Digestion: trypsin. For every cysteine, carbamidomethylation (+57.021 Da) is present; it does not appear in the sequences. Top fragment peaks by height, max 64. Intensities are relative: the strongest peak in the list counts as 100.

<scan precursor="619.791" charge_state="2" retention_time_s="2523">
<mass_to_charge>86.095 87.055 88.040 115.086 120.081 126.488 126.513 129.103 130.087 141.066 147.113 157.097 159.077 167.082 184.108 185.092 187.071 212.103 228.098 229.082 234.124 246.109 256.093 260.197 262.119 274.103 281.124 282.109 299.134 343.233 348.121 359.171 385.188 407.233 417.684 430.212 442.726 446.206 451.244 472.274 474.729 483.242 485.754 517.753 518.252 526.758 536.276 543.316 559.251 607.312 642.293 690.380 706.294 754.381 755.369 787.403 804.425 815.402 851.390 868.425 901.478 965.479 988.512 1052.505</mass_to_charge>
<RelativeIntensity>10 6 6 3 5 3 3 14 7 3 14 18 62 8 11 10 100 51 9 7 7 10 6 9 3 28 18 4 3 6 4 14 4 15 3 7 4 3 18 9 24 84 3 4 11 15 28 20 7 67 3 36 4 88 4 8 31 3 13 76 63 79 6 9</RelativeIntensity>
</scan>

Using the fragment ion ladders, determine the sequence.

The neutral mass is 1237.567 Da for the 2+ precursor at m/z 619.791.

Beginning at water plus a proton (19.018), read the y ions from the C-terminus:
y1 147.113: +128.095 = K
y2 260.197: +113.084 = L/I
y3 407.233: +147.036 = M(+15.99)
y4 536.276: +129.043 = E
y5 607.312: +71.036 = A
y6 754.381: +147.069 = F
y7 868.425: +114.044 = N
y8 965.479: +97.054 = P
y9 1052.505: +87.026 = S
From: last y ion; to: whole peptide (MH+); difference: 186.07 = a gap (could be W, or A + D, or E + G, in either order)

b-ion ladder, read starting at the N-terminus, from a single proton (1.007):
b? 187.071: +186.064 = a gap (could be W, or A + D, or E + G, in either order)
b? 274.103: +87.032 = S

Together the steps give [186.064 Da]SPNFAEM(ox)LK, with each open stretch written as its mass. L stands for leucine or isoleucine, which have the same mass.

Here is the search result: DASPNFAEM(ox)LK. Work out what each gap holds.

186.064: DA, 186.064 by calculation
Whole peptide: calculated 1237.565 Da, measured 1237.567.

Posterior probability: 99%
Labelled peaks:
imm(L/I): 86.10
imm(N): 87.06
a1: 88.04
imm(F): 120.08
y1-H2O: 129.10
y1-NH3: 130.09
y1: 147.11
internal SP-CO: 157.10
a2: 159.08
internal SP-H2O: 167.08
internal PN-CO: 184.11
internal SP: 185.09
b2: 187.07
internal PN: 212.10
internal NF-CO: 234.12
a3: 246.11
b3-H2O: 256.09
y2: 260.20
internal NF: 262.12
b3: 274.10
internal SPN-H2O: 281.12
internal SPN: 299.13
y3-CH4SO: 343.23
internal AEM(ox): 348.12
internal PNF: 359.17
y3: 407.23
internal PNFA: 430.21
internal SPNF: 446.21
y8-CH4SO++: 451.24
y4-CH4SO: 472.27
y8-NH3++: 474.73
y8++: 483.24
y9-H2O++: 517.75
y9++: 526.76
y4: 536.28
y5-CH4SO: 543.32
internal PNFAE: 559.25
y5: 607.31
y6-CH4SO: 690.38
y6: 754.38
y7-CH4SO: 804.43
y7-NH3: 851.39
y7: 868.43
y8-CH4SO: 901.48
y8: 965.48
y9-CH4SO: 988.51
y9: 1052.51